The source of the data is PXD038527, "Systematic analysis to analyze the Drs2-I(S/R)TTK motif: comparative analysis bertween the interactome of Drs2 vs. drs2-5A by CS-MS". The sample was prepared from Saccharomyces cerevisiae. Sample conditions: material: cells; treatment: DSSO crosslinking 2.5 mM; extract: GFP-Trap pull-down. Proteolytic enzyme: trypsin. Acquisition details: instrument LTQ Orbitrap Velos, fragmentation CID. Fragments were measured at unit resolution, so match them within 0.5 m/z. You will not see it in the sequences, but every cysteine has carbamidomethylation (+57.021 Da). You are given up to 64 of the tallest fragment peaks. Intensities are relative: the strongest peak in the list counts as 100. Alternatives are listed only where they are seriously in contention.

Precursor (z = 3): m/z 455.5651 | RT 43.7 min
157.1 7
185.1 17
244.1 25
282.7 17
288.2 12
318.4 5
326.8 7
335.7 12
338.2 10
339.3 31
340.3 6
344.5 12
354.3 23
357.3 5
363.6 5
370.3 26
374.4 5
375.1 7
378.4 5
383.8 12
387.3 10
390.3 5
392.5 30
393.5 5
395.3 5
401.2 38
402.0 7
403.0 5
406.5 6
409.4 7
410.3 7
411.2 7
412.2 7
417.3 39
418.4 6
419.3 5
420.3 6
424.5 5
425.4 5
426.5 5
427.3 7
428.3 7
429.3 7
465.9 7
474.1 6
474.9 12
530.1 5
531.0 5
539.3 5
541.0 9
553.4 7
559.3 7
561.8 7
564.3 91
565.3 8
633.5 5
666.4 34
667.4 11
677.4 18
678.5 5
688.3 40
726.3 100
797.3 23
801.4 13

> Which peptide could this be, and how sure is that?
1) NKNDSELFELR [0.99]

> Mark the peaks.
y2: 288.2
y3: 417.3
y4: 564.3
y4^2+: 282.7
y5: 677.4
y5^2+: 339.3
y9^2+: 561.8
b3: 357.3
b5: 559.3
b6: 688.3
b6^2+: 344.5
b7: 801.4
b7^2+: 401.2
b8^2+: 474.9
b9^2+: 539.3
y1-H2O: 157.1
b6-H2O^2+: 335.7
y3 isotope: 418.4
y4 isotope: 565.3
y5 isotope: 678.5